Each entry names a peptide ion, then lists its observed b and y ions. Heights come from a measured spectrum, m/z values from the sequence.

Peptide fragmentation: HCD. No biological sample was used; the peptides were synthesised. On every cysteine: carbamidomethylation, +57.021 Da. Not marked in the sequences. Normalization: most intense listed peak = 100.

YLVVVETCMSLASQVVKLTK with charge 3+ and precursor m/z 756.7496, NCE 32
[147.113,15.1] "y(1)", [248.160,14.0] "y(2)", [277.155,100.0] "b(2)", [361.245,10.8] "y(3)", [376.223,35.5] "b(3)"
[475.292,8.6] "b(4)", [489.340,17.2] "y(4)", [588.408,9.7] "y(5)", [687.476,4.3] "y(6)", [732.899,10.8] "y(13)++"
[783.423,20.4] "y(14)++", [847.944,31.2] "y(15)++", [897.479,43.0] "y(16)++", [902.567,17.2] "y(8)", [947.013,31.2] "y(17)++"
[973.604,26.9] "y(9)", [996.547,33.3] "y(18)++", [1086.688,9.7] "y(10)", [1173.720,23.7] "y(11)", [1304.761,10.8] "y(12)"
[1464.791,6.5] "y(13)", [1565.839,7.5] "y(14)", [1694.882,3.2] "y(15)"

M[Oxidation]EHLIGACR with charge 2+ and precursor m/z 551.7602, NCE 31
[175.119,25.0] "y(1)", [413.721,75.0] "y(7)++", [414.144,31.2] "b(3)", [463.208,68.8] "y(4)", [527.228,18.8] "b(4)"
[576.292,100.0] "y(5)", [640.312,6.2] "b(5)", [689.376,68.8] "y(6)", [826.435,25.0] "y(7)"

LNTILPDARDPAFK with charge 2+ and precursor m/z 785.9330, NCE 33
[147.113,10.0] "y(1)", [228.134,37.0] "b(2)", [294.181,21.0] "y(2)", [329.182,76.0] "b(3)", [365.218,4.0] "y(3)"
[402.722,3.0] "y(7)++", [442.266,21.0] "b(4)", [462.271,50.0] "y(4)", [508.762,10.0] "y(9)++", [555.350,2.0] "b(5)"
[565.304,8.0] "y(10)++", [577.298,2.0] "y(5)", [621.846,2.0] "y(11)++", [672.370,5.0] "y(12)++", [729.391,3.0] "y(13)++"
[733.399,2.0] "y(6)", [804.436,48.0] "y(7)", [919.463,5.0] "y(8)", [994.568,1.0] "b(9)", [1016.516,100.0] "y(9)"
[1109.595,30.0] "b(10)", [1129.600,38.0] "y(10)", [1242.684,9.0] "y(11)", [1277.685,4.0] "b(12)", [1343.732,7.0] "y(12)"
[1424.753,2.0] "b(13)"

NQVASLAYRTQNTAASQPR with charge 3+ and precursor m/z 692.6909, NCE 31
[175.119,2.0] "y(1)", [243.109,48.0] "b(2)", [272.172,3.0] "y(2)", [342.177,19.0] "b(3)", [413.214,3.0] "b(4)"
[487.262,2.0] "y(4)", [558.299,4.0] "y(5)", [615.321,4.0] "y(11)++", [629.337,4.0] "y(6)", [696.853,15.0] "y(12)++"
[724.368,1.0] "b(13)++", [730.384,2.0] "y(7)", [732.371,27.0] "y(13)++", [788.913,17.0] "y(14)++", [832.429,44.0] "y(15)++"
[844.427,3.0] "y(8)", [867.948,100.0] "y(16)++", [917.482,70.0] "y(17)++", [972.486,1.0] "y(9)", [1073.533,2.0] "y(10)"

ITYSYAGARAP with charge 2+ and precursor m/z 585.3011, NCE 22
[116.071,23.0] "y(1)", [187.108,17.0] "y(2)", [215.139,66.0] "b(2)", [343.209,13.0] "y(3)", [353.188,4.0] "y(7)++"
[378.202,6.0] "b(3)", [396.704,1.0] "y(8)++", [414.246,12.0] "y(4)", [465.234,19.0] "b(4)", [471.267,87.0] "y(5)"
[478.235,56.0] "y(9)++", [492.251,9.0] "b(9)++", [527.769,22.0] "b(10)++", [528.759,11.0] "y(10)++", [542.305,100.0] "y(6)"
[628.298,9.0] "b(5)", [699.335,12.0] "b(6)", [705.368,50.0] "y(7)", [756.356,2.0] "b(7)", [792.400,59.0] "y(8)"
[827.393,3.0] "b(8)", [955.463,78.0] "y(9)", [983.495,13.0] "b(9)", [1054.532,18.0] "b(10)", [1056.511,17.0] "y(10)"

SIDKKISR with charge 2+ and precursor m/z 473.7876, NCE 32
[175.119,20.0] "y(1)", [201.123,16.0] "b(2)", [262.151,13.0] "y(2)", [316.150,8.0] "b(3)", [316.216,23.0] "y(5)++"
[373.730,34.0] "y(6)++", [375.235,32.0] "y(3)", [430.272,13.0] "y(7)++", [503.330,56.0] "y(4)", [631.425,35.0] "y(5)"
[746.452,100.0] "y(6)"

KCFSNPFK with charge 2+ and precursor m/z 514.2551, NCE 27
[147.113,17.0] "y(1)", [289.133,8.0] "b(2)", [294.181,6.0] "y(2)", [319.142,2.0] "b(5)++", [367.668,4.0] "b(6)++"
[391.234,24.0] "y(3)", [436.201,2.0] "b(3)", [441.202,1.0] "b(7)++", [450.208,6.0] "y(7)++", [592.309,12.0] "y(5)"
[637.276,42.0] "b(5)", [734.329,4.0] "b(6)", [739.377,43.0] "y(6)", [881.397,18.0] "b(7)", [899.408,100.0] "y(7)"

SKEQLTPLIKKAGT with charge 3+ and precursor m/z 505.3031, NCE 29
[120.066,6.0] "y(1)", [177.087,2.0] "y(2)", [216.134,40.0] "b(2)", [252.661,1.0] "y(5)++", [293.663,3.0] "b(5)++"
[309.203,6.0] "y(6)++", [344.187,17.0] "b(6)++", [345.177,13.0] "b(3)", [365.745,3.0] "y(7)++", [376.219,16.0] "y(4)"
[392.714,11.0] "b(7)++", [414.271,100.0] "y(8)++", [464.795,18.0] "y(9)++", [473.235,13.0] "b(4)", [504.314,39.0] "y(5)"
[521.337,13.0] "y(10)++", [585.366,20.0] "y(11)++", [586.320,18.0] "b(5)", [617.398,41.0] "y(6)", [633.893,1.0] "b(11)++"
[649.888,84.0] "y(12)++", [687.367,23.0] "b(6)", [697.922,4.0] "b(13)++", [730.482,12.0] "y(7)", [784.420,1.0] "b(7)"
[827.535,63.0] "y(8)", [897.504,10.0] "b(8)", [928.583,9.0] "y(9)", [1010.588,2.0] "b(9)", [1041.667,4.0] "y(10)"

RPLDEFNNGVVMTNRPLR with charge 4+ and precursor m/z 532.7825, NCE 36
[175.119,19.0] "y(1)", [254.161,10.0] "b(2)", [328.204,3.0] "y(5)++", [367.245,13.0] "b(3)", [378.727,10.0] "y(6)++"
[385.256,14.0] "y(3)", [436.717,2.0] "b(7)++", [444.248,34.0] "y(7)++", [482.272,44.0] "b(4)", [493.782,100.0] "y(8)++"
[522.249,7.0] "b(9)++", [543.316,17.0] "y(9)++", [571.827,44.0] "y(10)++", [611.315,61.0] "b(5)", [628.848,30.0] "y(11)++"
[685.870,16.0] "y(12)++", [758.383,19.0] "b(6)", [872.426,14.0] "b(7)", [887.488,2.0] "y(7)", [1043.490,6.0] "b(9)"

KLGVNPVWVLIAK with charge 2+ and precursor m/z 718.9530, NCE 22
[147.113,20.0] "y(1)", [218.150,50.0] "y(2)", [242.186,20.0] "b(2)", [331.234,30.0] "y(3)", [398.276,60.0] "b(4)"
[512.319,20.0] "b(5)", [553.840,50.0] "b(10)++", [610.382,40.0] "b(11)++", [645.900,30.0] "b(12)++", [654.906,100.0] "y(12)++"
[925.587,90.0] "y(8)", [993.588,20.0] "b(9)", [1039.630,80.0] "y(9)", [1106.672,50.0] "b(10)", [1195.720,80.0] "y(11)"
[1219.756,60.0] "b(11)", [1308.804,40.0] "y(12)"

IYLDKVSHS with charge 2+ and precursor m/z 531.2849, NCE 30
[106.050,8.2] "y(1)", [243.109,10.2] "y(2)", [277.155,67.3] "b(2)", [330.141,16.3] "y(3)", [336.669,4.1] "y(6)++"
[390.239,6.1] "b(3)", [393.211,42.8] "y(7)++", [429.209,12.2] "y(4)", [474.743,65.3] "y(8)++", [478.764,10.2] "b(8)++"
[505.266,4.1] "b(4)", [557.304,16.3] "y(5)", [672.331,53.1] "y(6)", [785.415,100.0] "y(7)", [819.461,6.1] "b(7)"
[948.479,30.6] "y(8)"

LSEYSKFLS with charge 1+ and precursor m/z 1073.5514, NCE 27
[201.123,4.0] "b(2)", [330.166,17.0] "b(3)", [366.202,1.0] "y(3)", [493.229,17.0] "b(4)", [494.297,22.0] "y(4)"
[580.261,15.0] "b(5)", [581.329,15.0] "y(5)", [708.356,28.0] "b(6)", [744.393,8.0] "y(6)", [855.425,100.0] "b(7)"
[873.435,4.0] "y(7)", [960.467,2.0] "y(8)", [968.509,79.0] "b(8)"

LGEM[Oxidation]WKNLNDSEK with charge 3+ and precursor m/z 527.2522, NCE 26
[147.113,4.0] "y(1)", [171.113,7.0] "b(2)", [300.155,2.0] "b(3)", [363.187,5.0] "y(3)", [381.186,1.0] "b(6)++"
[438.208,1.0] "b(7)++", [447.191,2.0] "b(4)", [474.243,3.0] "y(8)++", [478.214,4.0] "y(4)", [494.750,1.0] "b(8)++"
[567.283,5.0] "y(9)++", [592.257,9.0] "y(5)", [609.285,3.0] "b(10)++", [633.270,2.0] "b(5)", [640.801,11.0] "y(10)++"
[705.322,20.0] "y(11)++", [733.833,100.0] "y(12)++", [761.365,2.0] "b(6)", [819.384,7.0] "y(7)", [875.408,2.0] "b(7)"